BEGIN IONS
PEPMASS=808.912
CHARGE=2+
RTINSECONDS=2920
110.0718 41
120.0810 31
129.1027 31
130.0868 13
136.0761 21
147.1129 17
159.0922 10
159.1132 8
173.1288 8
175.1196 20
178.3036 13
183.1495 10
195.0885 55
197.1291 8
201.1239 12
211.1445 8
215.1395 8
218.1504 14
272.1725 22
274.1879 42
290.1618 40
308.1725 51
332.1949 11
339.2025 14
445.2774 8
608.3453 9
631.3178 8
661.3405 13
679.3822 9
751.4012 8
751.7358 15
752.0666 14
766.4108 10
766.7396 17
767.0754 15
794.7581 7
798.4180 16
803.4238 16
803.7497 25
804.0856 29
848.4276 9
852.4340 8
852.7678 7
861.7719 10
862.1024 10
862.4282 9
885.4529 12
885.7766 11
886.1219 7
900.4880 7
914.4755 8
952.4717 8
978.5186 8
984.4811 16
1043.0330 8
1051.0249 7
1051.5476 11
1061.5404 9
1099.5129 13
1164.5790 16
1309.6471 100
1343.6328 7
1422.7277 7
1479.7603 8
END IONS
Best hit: HGIPIDADYVFDVR
Certainty: 0.99
Competing matches: none close
Elemental formula: C74H109N19O22
Monoisotopic mass: 1615.7995 Da
Cleavages seen: 8 of 13
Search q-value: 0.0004
Measured neutral mass: 1615.809 Da
Explained peaks: 1309.6471: y11 | 195.0885: b2 | 308.1725: b3 | 274.1879: y2 | 110.0718: immonium H | 290.1618: b3-18 | 120.0810: immonium F | 136.0761: immonium Y | 175.1196: y1 | 984.4811: y8 | 798.4180: y6 | 1099.5129: y9 | 183.1495: int IP-28 | 1479.7603: y13 | 211.1445: int IP | 1343.6328: b12 | 1422.7277: y12

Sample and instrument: Digestion was done with trypsin. Instrument: Orbitrap Fusion Lumos (fragmentation by HCD).